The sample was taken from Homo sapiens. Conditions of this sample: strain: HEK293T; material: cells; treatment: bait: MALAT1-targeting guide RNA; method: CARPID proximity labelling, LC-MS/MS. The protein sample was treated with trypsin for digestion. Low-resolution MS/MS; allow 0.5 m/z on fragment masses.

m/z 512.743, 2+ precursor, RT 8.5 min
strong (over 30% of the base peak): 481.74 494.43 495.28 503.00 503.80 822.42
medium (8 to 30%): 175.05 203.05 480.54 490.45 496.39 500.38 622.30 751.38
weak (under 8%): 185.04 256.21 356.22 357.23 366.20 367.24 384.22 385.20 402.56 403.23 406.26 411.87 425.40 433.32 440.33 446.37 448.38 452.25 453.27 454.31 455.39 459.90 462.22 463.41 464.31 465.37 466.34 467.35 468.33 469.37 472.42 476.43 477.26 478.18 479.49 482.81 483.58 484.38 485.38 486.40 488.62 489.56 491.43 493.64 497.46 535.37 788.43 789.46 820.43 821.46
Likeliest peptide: TTAESQ(deam)TTGK (98%)
Modified residues: deamidation on Q6 | Calculated mass: 1023.4720 Da | Intensity explained: 38% | Bonds covered: 5 of 9 | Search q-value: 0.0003 | Precursor neutral mass: 1023.471 Da | Order taken from the database: T7-K10
Explained peaks: 503.80 -> precursor-18(2+), 822.42 -> y8, 622.30 -> y6, 751.38 -> y7, 203.05 -> b2, 175.05 -> a2, 385.20 -> b4-18, 256.21 -> b3-18, 535.37 -> y5, 403.23 -> b4, 185.04 -> b2-18, 406.26 -> y4